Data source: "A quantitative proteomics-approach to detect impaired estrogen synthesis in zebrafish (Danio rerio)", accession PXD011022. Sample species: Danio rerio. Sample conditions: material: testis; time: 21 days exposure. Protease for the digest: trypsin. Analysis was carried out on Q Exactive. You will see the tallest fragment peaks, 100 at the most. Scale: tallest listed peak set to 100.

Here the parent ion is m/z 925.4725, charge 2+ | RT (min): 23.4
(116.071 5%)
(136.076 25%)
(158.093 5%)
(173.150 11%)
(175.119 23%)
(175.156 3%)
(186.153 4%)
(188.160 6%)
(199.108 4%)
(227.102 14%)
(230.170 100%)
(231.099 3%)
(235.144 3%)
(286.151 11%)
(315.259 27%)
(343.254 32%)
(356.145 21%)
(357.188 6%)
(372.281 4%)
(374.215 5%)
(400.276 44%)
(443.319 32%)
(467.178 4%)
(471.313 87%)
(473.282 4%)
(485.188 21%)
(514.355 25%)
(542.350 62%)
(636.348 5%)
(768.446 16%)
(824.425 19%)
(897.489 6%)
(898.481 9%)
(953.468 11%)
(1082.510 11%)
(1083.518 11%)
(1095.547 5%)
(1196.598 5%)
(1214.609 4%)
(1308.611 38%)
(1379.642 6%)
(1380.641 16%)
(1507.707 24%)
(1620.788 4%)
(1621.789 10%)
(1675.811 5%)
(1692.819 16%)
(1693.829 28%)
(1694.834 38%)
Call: (tmt)-LGAAPEEESTYVAGAR (near certain, 99%)
PTMs: a TMT 6/10/11-plex tag on the N-terminus; Share of listed intensity explained: 81%; Bond coverage: 11 of 15; Protein: NSFL1 cofactor p47 (nsfl1c, Q5U3U1); Organism: Danio rerio; Residues the ladder does not order: P5-E6, S9-T10, A13-A15
Ions assigned:
mz,ion
175.119,y1
374.215,y4
473.282,y5
636.348,y6
824.425,y8
953.468,y9
1082.510,y10
1308.611,y12
1379.642,y13
1507.707,y15
343.254,b1
400.276,b2
471.313,b3
542.350,b4
768.446,b6
897.489,b7
1214.609,b10
158.093,y1-NH3
286.151,y3-NH3
357.188,y4-NH3
1095.547,b9-H2O
1196.598,b10-H2O
315.259,a1
372.281,a2
443.319,a3
514.355,a4
199.108,int. PE-CO
227.102,int. PE
356.145,int. PEE
485.188,int. PEEE
136.076,immonium Y
230.170,tag ion
1083.518,y10 isotope